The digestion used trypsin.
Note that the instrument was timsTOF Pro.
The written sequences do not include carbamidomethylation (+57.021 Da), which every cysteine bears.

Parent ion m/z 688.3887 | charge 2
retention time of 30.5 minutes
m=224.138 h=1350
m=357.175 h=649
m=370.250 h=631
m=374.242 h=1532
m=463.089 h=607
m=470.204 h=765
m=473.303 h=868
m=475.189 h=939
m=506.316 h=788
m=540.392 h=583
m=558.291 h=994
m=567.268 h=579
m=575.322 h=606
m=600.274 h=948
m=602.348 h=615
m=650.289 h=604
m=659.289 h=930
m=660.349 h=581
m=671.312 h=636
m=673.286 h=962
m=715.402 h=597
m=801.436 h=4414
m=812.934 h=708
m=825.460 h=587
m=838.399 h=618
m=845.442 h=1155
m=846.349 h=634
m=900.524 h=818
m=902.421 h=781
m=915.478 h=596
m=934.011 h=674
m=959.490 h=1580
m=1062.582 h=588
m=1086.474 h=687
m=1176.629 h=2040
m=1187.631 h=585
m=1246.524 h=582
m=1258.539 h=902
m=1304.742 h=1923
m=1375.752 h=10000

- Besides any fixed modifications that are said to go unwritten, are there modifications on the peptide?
  No.

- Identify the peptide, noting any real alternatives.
  AKEFVAQDILNK, almost certain, 99%

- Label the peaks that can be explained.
  374.242,y3+
558.291,b5-NH3+
575.322,b5+
602.348,y5+
801.436,y7+
900.524,y8+
1176.629,y10+
1304.742,y11+

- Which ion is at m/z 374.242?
  The signal at m/z 374.242 corresponds to y3+, namely the last 3 residues (LNK), charge 1+.

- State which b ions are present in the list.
  b5.

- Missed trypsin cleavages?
  1 missed: after K2.

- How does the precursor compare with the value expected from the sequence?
  Theory gives m/z 688.3826; the error is then +8.8 ppm.